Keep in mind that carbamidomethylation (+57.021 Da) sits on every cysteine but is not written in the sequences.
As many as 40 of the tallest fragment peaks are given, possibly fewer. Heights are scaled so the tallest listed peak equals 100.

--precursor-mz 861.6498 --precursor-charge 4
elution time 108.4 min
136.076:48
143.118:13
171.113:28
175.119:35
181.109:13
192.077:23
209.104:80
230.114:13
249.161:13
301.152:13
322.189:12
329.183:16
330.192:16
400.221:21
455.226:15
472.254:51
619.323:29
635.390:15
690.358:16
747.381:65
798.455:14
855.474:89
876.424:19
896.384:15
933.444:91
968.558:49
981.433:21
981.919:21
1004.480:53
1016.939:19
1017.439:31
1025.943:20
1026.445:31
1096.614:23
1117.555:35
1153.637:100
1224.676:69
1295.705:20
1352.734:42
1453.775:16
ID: AHPDAELFVHPECGCATSALYLAGEGAFPAER (confidence 90%)
Elemental formula: C151H223N41O48S2
Calculated monoisotopic mass: 3442.5711 Da
Mass error: -0.3 ppm
Explained intensity: 51%
Protein: Quinolinate synthase (nadA, P9WJK1)
Protein positions: 218-249
Taxon: Mycobacterium tuberculosis
Observed mass: 3442.570 Da
Interpreted peaks:
- imm Y, 136.076
- y1, 175.119
- a2, 181.109
- b2, 209.104
- y4-NH3, 455.226
- y4, 472.254
- y5, 619.323
- y6, 690.358
- y7, 747.381
- y8, 876.424
- b16^2, 896.384
- y9, 933.444
- y10, 1004.480
- b19-H2O^2, 1016.939
- b19-H2O^2 13C, 1017.439
- b19^2, 1025.943
- b19^2 13C, 1026.445
- b10, 1117.555
Another precursor seems to contribute: VAVTGAAGQIGYSLLFR [z=2] - b2 171.113, y2 322.189, y5 635.390, y6 798.455, y7 855.474, y8 968.558, y9 1096.614, y10 1153.637, y11 1224.676, y12 1295.705, y13 1352.734, y14 1453.775

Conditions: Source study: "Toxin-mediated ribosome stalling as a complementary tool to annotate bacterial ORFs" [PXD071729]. The origin of the sample is Mycobacterium tuberculosis H37Rv. Proteolytic enzyme: trypsin. Measured on Orbitrap Eclipse.